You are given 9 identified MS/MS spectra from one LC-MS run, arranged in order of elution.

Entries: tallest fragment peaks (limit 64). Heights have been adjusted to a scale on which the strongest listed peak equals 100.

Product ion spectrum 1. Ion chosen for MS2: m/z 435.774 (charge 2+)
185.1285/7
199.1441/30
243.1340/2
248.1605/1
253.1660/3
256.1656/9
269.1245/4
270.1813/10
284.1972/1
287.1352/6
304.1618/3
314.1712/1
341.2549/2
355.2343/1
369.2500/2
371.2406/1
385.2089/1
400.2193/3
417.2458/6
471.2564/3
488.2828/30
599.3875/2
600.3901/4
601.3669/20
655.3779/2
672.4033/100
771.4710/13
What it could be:
#1 VVAIAIER (0.99)
Mods: none | Bond coverage: 6 of 7 | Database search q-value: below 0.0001
Ion assignments: 304.1618: y2 | 417.2458: y3 | 488.2828: y4 | 601.3669: y5 | 672.4033: y6 | 771.4710: y7 | 199.1441: b2 | 270.1813: b3 | 287.1352: y2-17 | 400.2193: y3-17 | 471.2564: y4-17 | 655.3779: y6-17 | 185.1285: internal AI | 243.1340: internal IE | 256.1656: internal AIA | 284.1972: internal VAI | 314.1712: internal AIE | 355.2343: internal VAIA | 369.2500: internal AIAI

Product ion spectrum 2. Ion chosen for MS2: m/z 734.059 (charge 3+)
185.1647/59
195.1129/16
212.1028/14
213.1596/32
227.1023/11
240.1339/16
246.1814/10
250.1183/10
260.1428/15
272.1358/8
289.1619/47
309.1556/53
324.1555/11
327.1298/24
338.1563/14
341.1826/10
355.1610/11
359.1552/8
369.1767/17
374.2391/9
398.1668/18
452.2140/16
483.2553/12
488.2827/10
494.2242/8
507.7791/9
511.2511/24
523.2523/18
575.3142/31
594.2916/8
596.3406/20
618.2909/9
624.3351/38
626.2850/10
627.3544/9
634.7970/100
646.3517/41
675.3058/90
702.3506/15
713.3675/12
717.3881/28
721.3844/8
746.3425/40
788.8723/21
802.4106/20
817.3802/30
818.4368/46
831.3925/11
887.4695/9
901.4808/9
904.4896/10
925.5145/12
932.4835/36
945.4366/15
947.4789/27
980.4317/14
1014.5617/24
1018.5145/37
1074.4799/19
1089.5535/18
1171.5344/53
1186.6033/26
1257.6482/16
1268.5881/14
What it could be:
#1 LVMKDDKIAPAAETAASNGAVK (0.99)
Mods: none | Bond coverage: 14 of 21 | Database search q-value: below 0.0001
Ion assignments: 246.1814: y2 | 374.2391: y4 | 488.2827: y5 | 575.3142: y6 | 646.3517: y7 | 717.3881: y8 | 818.4368: y9 | 947.4789: y10 | 1018.5145: y11 | 1089.5535: y12 | 1186.6033: y13 | 1257.6482: y14 | 213.1596: b2 | 702.3506: b6 | 1014.5617: b9 | 627.3544: b12^2 | 925.5145: b8-18 | 185.1647: a2 | 240.1339: internal APA | 359.1552: internal KDD | 369.1767: internal PAAE
Likely interfering peptide: LPNDALPPNPPEQAAPSSDNR (3+, m/z 734.03): 289.1619: y2 | 511.2511: b5 | 624.3351: b6 | 675.3058: y6 | 721.3844: b7 | 746.3425: y7 | 817.3802: y8 | 932.4835: b9 | 945.4366: y9 | 1074.4799: y10 | 1171.5344: y11 | 1268.5881: y12

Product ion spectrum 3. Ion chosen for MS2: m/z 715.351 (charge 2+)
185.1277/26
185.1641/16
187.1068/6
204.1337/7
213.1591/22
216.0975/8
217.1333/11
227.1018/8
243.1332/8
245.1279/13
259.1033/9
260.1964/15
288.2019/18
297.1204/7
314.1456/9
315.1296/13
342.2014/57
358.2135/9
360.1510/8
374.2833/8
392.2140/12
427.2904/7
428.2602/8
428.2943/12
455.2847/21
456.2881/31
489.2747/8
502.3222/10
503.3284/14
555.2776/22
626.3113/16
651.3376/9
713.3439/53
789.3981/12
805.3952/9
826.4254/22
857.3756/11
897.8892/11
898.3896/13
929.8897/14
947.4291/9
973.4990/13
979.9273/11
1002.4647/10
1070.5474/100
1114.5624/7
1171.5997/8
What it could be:
#1 GSNTPFISAYGSTK (0.99)
Mods: none | Bond coverage: 8 of 13 | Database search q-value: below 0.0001
Ion assignments: 392.2140: y4 | 555.2776: y5 | 626.3113: y6 | 713.3439: y7 | 826.4254: y8 | 973.4990: y9 | 1070.5474: y10 | 1171.5997: y11 | 259.1033: b3 | 360.1510: b4 | 358.2135: internal PFI

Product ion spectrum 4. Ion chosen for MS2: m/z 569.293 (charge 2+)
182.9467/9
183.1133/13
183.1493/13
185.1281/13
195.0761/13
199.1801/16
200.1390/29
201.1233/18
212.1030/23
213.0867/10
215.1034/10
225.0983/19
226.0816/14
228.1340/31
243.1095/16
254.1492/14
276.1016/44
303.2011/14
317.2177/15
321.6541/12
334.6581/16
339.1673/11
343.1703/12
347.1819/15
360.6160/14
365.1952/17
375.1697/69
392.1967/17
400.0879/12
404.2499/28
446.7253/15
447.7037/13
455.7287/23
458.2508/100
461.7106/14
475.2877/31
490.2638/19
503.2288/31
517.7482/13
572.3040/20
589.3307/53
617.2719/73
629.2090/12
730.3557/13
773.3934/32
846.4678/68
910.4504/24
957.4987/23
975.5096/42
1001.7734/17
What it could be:
#1 NIHSIDPWR (0.90)
Mods: none | Bond coverage: 3 of 8 | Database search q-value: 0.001
Ion assignments: 458.2508: y3 | 773.3934: y6 | 910.4504: y7 | 455.7287: y7^2 | 228.1340: b2 | 365.1952: b3 | 446.7253: y7-18^2 | 347.1819: b3-18 | 200.1390: a2

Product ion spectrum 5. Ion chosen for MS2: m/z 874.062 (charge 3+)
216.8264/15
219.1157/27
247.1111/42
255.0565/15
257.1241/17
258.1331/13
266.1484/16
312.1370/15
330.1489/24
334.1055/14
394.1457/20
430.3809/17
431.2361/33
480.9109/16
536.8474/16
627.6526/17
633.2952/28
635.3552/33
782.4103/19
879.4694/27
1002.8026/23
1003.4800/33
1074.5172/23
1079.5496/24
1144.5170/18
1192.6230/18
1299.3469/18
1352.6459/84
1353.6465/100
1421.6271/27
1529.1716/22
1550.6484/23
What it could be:
#1 IKDWNEFHEEMSAEQLSDQGAR (0.90)
Mods: none | Bond coverage: 5 of 21 | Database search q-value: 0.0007
Ion assignments: 431.2361: y4 | 633.2952: y6 | 1003.4800: y9 | 1074.5172: y10 | 1421.6271: y13 | 1144.5170: y11-17 | 257.1241: internal QGA

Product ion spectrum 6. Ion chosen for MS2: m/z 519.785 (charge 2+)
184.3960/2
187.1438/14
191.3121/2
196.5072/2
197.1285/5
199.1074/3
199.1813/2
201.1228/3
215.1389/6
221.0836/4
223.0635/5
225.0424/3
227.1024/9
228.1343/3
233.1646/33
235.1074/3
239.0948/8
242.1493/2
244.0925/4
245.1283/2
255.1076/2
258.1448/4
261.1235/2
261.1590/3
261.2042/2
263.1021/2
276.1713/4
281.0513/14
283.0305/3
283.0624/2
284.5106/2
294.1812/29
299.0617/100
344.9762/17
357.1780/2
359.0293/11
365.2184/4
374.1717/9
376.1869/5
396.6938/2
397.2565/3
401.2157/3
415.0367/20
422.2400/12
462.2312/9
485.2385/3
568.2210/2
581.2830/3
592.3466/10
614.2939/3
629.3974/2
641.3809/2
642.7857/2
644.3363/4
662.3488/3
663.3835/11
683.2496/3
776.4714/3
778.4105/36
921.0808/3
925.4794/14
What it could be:
#1 LFDAGIGAFK (0.99)
Mods: none | Bond coverage: 7 of 9 | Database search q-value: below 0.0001
Ion assignments: 294.1812: y2 | 365.2184: y3 | 422.2400: y4 | 592.3466: y6 | 663.3835: y7 | 778.4105: y8 | 925.4794: y9 | 261.1590: b2 | 376.1869: b3 | 276.1713: y2-18 | 233.1646: a2 | 228.1343: internal GIG | 242.1493: internal AGI | 244.0925: internal DAG | 357.1780: internal DAGI

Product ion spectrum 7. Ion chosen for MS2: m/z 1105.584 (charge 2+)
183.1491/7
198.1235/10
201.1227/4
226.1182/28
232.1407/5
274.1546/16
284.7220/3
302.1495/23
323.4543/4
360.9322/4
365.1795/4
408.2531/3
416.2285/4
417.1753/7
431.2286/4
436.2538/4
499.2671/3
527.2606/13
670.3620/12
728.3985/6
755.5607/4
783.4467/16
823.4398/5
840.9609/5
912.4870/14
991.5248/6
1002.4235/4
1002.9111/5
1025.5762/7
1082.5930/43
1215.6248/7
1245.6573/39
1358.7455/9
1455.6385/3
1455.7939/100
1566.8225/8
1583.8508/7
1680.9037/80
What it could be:
#1 DIPGFPQPIYGIELGGPQVGR (0.99)
Mods: none | Bond coverage: 12 of 20 | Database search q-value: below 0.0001
Ion assignments: 232.1407: y2 | 670.3620: y7 | 783.4467: y8 | 912.4870: y9 | 1025.5762: y10 | 1082.5930: y11 | 1245.6573: y12 | 1358.7455: y13 | 1455.7939: y14 | 728.3985: y14^2 | 1583.8508: y15 | 1680.9037: y16 | 840.9609: y16^2 | 991.5248: y19^2 | 1566.8225: y15-17 | 365.1795: b4-18 | 201.1227: a2 | 198.1235: internal PQ-28 | 226.1182: internal PQ | 302.1495: internal PGF | 431.2286: internal PIYG | 436.2538: internal PQPI | 527.2606: internal PGFPQ

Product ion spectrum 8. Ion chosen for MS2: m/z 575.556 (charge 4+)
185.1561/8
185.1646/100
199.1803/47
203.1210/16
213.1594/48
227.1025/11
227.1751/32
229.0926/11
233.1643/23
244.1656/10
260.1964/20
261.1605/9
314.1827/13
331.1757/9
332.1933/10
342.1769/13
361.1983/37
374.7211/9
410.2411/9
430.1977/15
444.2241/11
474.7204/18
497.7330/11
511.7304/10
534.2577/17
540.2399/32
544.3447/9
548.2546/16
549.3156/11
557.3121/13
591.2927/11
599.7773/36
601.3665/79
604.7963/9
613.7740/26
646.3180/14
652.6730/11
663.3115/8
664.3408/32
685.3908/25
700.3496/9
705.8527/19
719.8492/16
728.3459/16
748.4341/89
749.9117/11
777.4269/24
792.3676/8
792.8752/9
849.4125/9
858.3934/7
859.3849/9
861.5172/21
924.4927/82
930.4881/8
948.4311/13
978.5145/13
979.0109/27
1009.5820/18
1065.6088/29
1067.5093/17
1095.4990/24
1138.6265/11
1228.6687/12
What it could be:
#1 LVMPEHLNHYGFLFGGNLLK (0.99)
Mods: none | Bond coverage: 11 of 19 | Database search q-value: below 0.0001
Ion assignments: 260.1964: y2 | 244.1656: y4^2 | 544.3447: y5 | 601.3665: y6 | 748.4341: y7 | 374.7211: y7^2 | 861.5172: y8 | 1065.6088: y10 | 1228.6687: y11 | 978.5145: y17^2 | 652.6730: y17^3 | 213.1594: b2 | 646.3180: b11^2 | 719.8492: b12^2 | 185.1646: a2 | 229.0926: internal GGN | 342.1769: internal GGNL | 728.3459: internal PEHLNH | 979.0109: y17^2 iso1

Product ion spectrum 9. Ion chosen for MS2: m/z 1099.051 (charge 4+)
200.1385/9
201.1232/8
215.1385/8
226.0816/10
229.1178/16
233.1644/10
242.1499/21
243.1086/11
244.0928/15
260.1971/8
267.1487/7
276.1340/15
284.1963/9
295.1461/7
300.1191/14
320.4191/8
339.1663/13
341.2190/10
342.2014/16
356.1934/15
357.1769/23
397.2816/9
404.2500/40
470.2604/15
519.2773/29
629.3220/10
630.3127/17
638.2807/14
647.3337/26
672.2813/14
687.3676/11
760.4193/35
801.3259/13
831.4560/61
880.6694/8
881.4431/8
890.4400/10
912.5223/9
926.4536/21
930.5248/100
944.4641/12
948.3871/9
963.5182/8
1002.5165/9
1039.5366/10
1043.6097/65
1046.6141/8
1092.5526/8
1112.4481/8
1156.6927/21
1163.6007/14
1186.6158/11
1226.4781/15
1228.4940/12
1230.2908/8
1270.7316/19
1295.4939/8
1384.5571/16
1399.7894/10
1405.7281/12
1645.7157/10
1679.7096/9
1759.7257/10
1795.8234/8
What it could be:
#1 IDLQQSSATIFLPSDEDKEFYDSAFFQNLIVALQDGSIK (0.90)
Mods: none | Bond coverage: 15 of 38 | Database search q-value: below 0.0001
Ion assignments: 260.1971: y2 | 404.2500: y4 | 519.2773: y5 | 647.3337: y6 | 760.4193: y7 | 831.4560: y8 | 930.5248: y9 | 1043.6097: y10 | 1156.6927: y11 | 1270.7316: y12 | 926.4536: y24^3 | 229.1178: b2 | 342.2014: b3 | 470.2604: b4 | 944.4641: b9 | 629.3220: y6-18 | 630.3127: y6-17 | 912.5223: y9-18 | 1039.5366: b10-18 | 1186.6158: b11-18 | 201.1232: a2 | 215.1385: internal TI | 242.1499: internal LQ | 243.1086: internal QN | 267.1487: internal FF-28 | 276.1340: internal FQ | 284.1963: internal IVA | 295.1461: internal FF | 300.1191: internal PSD | 341.2190: internal NLI | 356.1934: internal QNL | 397.2816: internal LIVA | 672.2813: internal PSDEDK
Likely interfering peptide: NELTKPVNTPEEAEAVGIELAEVLLSM[Oxidation]GAEK (3+, m/z 1099.90): 244.0928: b2 | 357.1769: b3 | 638.2807: y6 | 963.5182: y9 | 1092.5526: y10 | 1163.6007: y11 | 1405.7281: y13

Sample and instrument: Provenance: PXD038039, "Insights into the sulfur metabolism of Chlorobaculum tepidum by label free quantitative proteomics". The sample analysed here came from Chlorobaculum tepidum TLS. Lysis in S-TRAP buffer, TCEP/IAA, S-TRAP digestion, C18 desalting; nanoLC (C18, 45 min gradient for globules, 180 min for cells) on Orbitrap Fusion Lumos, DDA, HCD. Sample conditions: material: whole cell lysate; time: 40 hours post incubation. enzyme=trypsin. Fragmentation type: HCD.